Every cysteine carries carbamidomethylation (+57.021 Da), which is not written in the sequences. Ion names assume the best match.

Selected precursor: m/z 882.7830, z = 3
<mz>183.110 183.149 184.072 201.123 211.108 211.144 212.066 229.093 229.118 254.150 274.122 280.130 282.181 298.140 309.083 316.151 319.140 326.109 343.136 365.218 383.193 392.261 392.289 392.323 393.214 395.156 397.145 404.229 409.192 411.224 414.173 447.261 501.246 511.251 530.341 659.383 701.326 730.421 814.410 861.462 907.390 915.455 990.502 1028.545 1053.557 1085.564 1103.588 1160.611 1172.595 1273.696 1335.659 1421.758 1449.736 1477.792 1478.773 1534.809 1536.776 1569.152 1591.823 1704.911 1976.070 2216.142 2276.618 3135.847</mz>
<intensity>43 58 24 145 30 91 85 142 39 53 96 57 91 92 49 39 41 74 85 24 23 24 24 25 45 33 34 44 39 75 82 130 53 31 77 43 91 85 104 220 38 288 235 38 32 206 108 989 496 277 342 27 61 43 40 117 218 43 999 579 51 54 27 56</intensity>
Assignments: 530.341 (y4) | 659.383 (y5) | 730.421 (y6) | 861.462 (y7) | 990.502 (y8) | 1103.588 (y9) | 1160.611 (y10) | 1273.696 (y11) | 1477.792 (y13) | 1534.809 (y14) | 1591.823 (y15) | 1704.911 (y16) | 1976.070 (y19) | 229.093 (b2) | 343.136 (b3) | 414.173 (b4) | 2216.142 (y21-NH3) | 212.066 (b2-NH3) | 326.109 (b3-NH3) | 397.145 (b4-NH3) | 201.123 (internal-TV) | 319.140 (internal-GGGF)
Best hit: NNNAQEATVIGGGFIGLEMAENLKR
How sure: 99%
Theoretical neutral mass: 2645.3231 Da | Mass error: +1.5 ppm | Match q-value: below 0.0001 | Source protein: Pyridine nucleotide-disulfide oxidoreductase (FUT82_17000, A0A0B7GSM5) | Residues: 147-171 | Measured neutral mass: 2645.327 Da | Residues the ladder does not order: Q5-E6, A7-V9, G13-F14, N22-R25

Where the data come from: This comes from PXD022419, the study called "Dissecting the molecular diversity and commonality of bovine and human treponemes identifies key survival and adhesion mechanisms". Sample conditions: organism: Treponema phagedenis; material: cell pellet. The digest was prepared with trypsin. MS/MS acquired on Q Exactive.